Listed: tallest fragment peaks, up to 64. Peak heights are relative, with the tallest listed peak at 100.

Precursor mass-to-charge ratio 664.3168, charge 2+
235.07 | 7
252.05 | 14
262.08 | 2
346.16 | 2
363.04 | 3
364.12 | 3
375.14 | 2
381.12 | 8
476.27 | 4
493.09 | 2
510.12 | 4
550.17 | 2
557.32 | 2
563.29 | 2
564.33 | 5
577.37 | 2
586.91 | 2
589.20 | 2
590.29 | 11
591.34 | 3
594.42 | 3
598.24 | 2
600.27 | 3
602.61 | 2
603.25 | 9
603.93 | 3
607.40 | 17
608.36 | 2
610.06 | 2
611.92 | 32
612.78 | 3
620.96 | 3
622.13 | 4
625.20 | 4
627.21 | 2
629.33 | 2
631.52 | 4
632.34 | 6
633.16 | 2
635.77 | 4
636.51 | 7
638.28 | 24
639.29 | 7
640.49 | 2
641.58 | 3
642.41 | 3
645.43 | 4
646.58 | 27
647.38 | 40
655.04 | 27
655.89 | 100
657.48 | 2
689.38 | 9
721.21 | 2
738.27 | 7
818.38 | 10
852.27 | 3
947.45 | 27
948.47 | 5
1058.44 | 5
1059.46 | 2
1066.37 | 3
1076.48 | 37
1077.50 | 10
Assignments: y2 = 262.08, y4 = 476.27, y5 = 590.29, y6 = 689.38, y7 = 818.38, y8 = 947.45, y9 = 1076.48, y10^2 = 607.40, b2 = 252.05, b3 = 381.12, b4 = 510.12, b6 = 738.27, b7 = 852.27, b9 = 1066.37, b10^2 = 611.92, y9-18 = 1058.44, b2-17 = 235.07, b3-18 = 363.04, b3-17 = 364.12, b4-17 = 493.09, b5-17 = 622.13, b6-17 = 721.21, precursor-18^2 = 655.04, y5 M+1 = 591.34, y8 M+1 = 948.47, y9 M+1 = 1077.50
Best match: NHEEEVNTLRS
Match probability: 99%
Theoretical neutral mass: 1326.6164 Da
Error: +2.0 ppm
Explained intensity: 47%
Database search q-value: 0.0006
Observed mass: 1326.619 Da
Cleavage: one end was not made by the enzyme
Residues the ladder does not order: T8-L9

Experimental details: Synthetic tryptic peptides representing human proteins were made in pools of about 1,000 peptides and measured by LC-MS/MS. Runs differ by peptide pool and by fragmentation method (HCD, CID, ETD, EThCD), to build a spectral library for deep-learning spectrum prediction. Sample conditions: run type: standard; material: synthetic tryptic peptide pool. Measured on Orbitrap Fusion ETD (CID). Fragment m/z values are accurate only to about 0.5. Source: synthetic peptides.